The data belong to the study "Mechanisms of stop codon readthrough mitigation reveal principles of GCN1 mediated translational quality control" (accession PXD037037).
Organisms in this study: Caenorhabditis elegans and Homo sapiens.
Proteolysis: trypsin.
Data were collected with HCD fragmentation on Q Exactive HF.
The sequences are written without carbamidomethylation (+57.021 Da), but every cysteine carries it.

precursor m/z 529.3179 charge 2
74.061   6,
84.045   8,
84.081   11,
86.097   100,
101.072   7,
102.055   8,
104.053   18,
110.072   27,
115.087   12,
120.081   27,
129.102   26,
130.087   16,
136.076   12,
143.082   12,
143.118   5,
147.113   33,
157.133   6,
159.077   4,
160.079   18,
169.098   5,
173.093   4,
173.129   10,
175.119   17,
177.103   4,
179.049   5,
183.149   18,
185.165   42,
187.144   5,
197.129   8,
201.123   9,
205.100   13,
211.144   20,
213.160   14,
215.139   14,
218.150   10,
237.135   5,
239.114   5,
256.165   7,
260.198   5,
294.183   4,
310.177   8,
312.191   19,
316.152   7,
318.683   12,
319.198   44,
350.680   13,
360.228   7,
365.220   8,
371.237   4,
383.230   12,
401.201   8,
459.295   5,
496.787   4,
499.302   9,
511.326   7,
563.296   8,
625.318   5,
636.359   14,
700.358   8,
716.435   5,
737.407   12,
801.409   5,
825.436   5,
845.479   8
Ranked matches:
* LVEGTVVNVK (0.98)
Modified residues: none | Formula: C47H84N12O15 | Monoisotopic mass: 1056.6179 Da | Mass error: +3.2 ppm | Matched intensity: 35% | Measured neutral mass: 1056.621 Da | Order not shown by the fragments: L1-V2, G4-V6, N8-V9
Interpreted peaks: 147.113 y1; 360.228 y3; 459.295 y4; 716.435 y7; 845.479 y8; 213.160 b2; 129.102 y1-18; 130.087 y1-17; 185.165 a2; 74.061 immonium T; 84.045 immonium E-18; 84.081 immonium K-17; 86.097 immonium L/I; 102.055 immonium E